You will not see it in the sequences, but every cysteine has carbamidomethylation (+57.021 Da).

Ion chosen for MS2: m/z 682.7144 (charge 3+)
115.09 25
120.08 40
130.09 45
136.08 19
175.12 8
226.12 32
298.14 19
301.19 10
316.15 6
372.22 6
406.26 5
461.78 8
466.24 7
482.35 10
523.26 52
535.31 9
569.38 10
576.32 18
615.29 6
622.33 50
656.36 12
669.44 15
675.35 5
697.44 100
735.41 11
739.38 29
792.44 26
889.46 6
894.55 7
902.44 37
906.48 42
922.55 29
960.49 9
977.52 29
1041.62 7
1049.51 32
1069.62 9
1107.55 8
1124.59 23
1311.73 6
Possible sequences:
* IRLVSQPQFANGLVGGFSR [almost certain]
Calculated mass: 2045.1170 Da
Explained intensity: 73%
Bonds covered: 12 of 18
Source protein: Mitochondrial phosphate carrier protein (MIR1, P23641)
Protein positions: 141-159
Taxon: Saccharomyces cerevisiae
Observed mass: 2045.121 Da
Fragment matches:
115.09 25 ?
120.08 40 F immonium
130.09 45 ?
136.08 19 ?
175.12 8 y1
226.12 32 int(QP)
298.14 19 ?
301.19 10 ?
316.15 6 ?
372.22 6 ?
406.26 5 ?
461.78 8 b8++
466.24 7 y4
482.35 10 b4
523.26 52 y5
535.31 9 b9++
569.38 10 b5
576.32 18 ?
615.29 6 int(PQFANG)
622.33 50 y6
656.36 12 b12++
669.44 15 a6
675.35 5 y13++
697.44 100 b6
735.41 11 y7
739.38 29 y14++
792.44 26 y8
889.46 6 y9-NH3
894.55 7 a8
902.44 37 ?
906.48 42 y9
922.55 29 b8
960.49 9 y10-NH3
977.52 29 y10
1041.62 7 a9
1049.51 32 ?
1069.62 9 b9
1107.55 8 y11-NH3
1124.59 23 y11
1311.73 6 b12

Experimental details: Species: Saccharomyces cerevisiae. Experimental condition: material: mitochondria. The proteins were cleaved with trypsin. What were the spectra measured on? Orbitrap Exploris 480.